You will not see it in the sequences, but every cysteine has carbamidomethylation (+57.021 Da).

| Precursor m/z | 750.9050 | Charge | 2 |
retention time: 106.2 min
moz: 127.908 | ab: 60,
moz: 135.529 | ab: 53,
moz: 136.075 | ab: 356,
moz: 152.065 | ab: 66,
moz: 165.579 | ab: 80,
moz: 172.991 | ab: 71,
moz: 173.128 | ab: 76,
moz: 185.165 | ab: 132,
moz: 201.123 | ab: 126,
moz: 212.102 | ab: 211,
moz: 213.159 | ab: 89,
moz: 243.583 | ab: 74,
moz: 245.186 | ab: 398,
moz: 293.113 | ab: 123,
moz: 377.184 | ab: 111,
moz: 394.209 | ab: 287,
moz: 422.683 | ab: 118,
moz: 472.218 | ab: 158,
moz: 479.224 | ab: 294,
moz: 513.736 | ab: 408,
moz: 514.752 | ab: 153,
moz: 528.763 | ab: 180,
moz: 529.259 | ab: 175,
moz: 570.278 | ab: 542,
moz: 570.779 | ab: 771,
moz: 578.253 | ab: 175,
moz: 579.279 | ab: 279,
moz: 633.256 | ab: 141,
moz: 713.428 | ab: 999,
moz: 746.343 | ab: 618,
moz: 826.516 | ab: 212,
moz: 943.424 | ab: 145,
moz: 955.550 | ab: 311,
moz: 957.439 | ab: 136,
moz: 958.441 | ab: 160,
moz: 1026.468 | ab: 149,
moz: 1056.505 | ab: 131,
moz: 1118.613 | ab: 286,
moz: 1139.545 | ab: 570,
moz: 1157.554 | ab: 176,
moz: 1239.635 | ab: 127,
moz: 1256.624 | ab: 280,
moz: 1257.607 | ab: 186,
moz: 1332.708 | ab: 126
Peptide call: IPDHDPAPNVTVLL
Confidence in the match: high, 99%
Molecular formula: C68H109N17O21 | Monoisotopic mass: 1499.7984 Da | Precursor error: -2.0 ppm | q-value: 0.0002 | Protein match: Ribosome-binding protein 1 (RRBP1, Q9P2E9) | Protein's organism: Homo sapiens | Observed mass: 1499.795 Da
Peaks accounted for: 746.343 = b7, 1139.545 = b11-H2O, 570.278 = b11-H2O(2+), 245.186 = y2, 479.224 = b9(2+), 1256.624 = b12, 579.279 = b11(2+), 212.102 = internal-PN, 528.763 = b10(2+), 1157.554 = b11, 578.253 = b5, 958.441 = b9 iso1, 633.256 = internal-PDHDPA, 957.439 = b9, 185.165 = internal-VL-CO, 1056.505 = b10, 201.123 = internal-VT, 213.159 = internal-VL, 173.128 = internal-VT-CO

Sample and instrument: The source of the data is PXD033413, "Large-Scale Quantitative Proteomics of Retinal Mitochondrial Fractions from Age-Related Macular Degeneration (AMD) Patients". Sample: Homo sapiens. Proteins were subjected to digestion with trypsin. Data acquired on Orbitrap Fusion Lumos.